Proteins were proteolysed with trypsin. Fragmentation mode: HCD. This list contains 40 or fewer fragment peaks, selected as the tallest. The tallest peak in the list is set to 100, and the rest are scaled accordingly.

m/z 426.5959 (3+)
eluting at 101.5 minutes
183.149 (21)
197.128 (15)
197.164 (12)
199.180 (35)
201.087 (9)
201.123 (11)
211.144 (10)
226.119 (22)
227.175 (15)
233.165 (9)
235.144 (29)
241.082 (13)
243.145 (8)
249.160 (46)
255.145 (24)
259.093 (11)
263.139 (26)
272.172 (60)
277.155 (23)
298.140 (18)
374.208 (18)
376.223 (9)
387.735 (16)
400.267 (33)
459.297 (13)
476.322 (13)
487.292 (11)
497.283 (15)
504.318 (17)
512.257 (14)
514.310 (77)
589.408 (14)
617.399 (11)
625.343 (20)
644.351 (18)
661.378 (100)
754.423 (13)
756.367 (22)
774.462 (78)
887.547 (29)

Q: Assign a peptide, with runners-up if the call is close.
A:
1. KVYILFNKPR, probability 0.99

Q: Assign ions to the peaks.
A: internal IL-CO at 199.18; b2-NH3+ at 211.14; internal IL at 227.18; internal VY-CO at 235.14; internal NK at 243.15; internal YI-CO at 249.16; y2-NH3+ at 255.15; internal VY at 263.14; y2+ at 272.17; internal YI at 277.16; b3-NH3+ at 374.21; internal VYI at 376.22; y6++ at 387.74; y3+ at 400.27; a4+ at 476.32; b4-NH3+ at 487.29; y4-NH3+ at 497.28; b4+ at 504.32; y4+ at 514.31; a5+ at 589.41; b5+ at 617.40; y5-NH3+ at 644.35; y5+ at 661.38; y6+ at 774.46; y7+ at 887.55